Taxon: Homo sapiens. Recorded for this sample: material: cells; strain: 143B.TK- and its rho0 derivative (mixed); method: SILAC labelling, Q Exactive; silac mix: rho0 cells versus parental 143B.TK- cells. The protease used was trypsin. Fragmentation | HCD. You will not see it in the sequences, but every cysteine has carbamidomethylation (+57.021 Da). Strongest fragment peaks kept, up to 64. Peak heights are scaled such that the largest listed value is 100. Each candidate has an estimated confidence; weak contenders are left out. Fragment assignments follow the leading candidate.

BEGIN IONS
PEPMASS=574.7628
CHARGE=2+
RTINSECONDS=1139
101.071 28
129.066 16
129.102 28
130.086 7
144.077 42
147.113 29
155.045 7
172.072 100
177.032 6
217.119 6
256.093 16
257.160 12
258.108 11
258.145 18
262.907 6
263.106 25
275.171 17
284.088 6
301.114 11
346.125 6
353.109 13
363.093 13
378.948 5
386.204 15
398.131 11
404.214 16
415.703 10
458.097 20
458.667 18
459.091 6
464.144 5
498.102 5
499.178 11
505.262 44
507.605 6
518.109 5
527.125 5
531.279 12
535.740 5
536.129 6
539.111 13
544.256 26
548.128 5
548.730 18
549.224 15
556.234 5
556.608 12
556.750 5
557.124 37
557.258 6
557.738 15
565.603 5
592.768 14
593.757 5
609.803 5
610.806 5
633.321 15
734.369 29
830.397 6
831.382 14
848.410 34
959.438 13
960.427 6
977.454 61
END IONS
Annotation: 147.113 is y1+ +K; 275.171 is y2+ +Q; 404.214 is y3+ +E; 505.262 is y4+ +T; 633.321 is y5+ +Q; 734.369 is y6+ +T; 848.410 is y7+ +N; 977.454 is y8+ +E; 172.072 is b1+ +(carb)-Q; 301.114 is b2+ +E; 129.102 is y1-H2O+; 130.086 is y1-NH3+; 257.160 is y2-H2O+; 258.145 is y2-NH3+; 386.204 is y3-H2O+; 830.397 is y7-H2O+; 831.382 is y7-NH3+; 415.703 is y7-H2O++; 959.438 is y8-H2O+; 960.427 is y8-NH3+; 284.088 is b2-NH3+; 398.131 is b3-NH3+; 499.178 is b4-NH3+; 144.077 is a1+; 258.108 is int(EQ); 101.071 is immonium Q
Call: (carb)-QENTQTEQK
Estimated confidence: 99%
Lower-ranked matches: none found
Chemical formula: C44H73N15O21; Precursor mass error: +0.4 ppm; Backbone bonds with an ion: 8 of 8; Source protein: Kinesin-1 heavy chain (KIF5B, P33176); Observed mass: 1147.511 Da; Order not shown by the fragments: none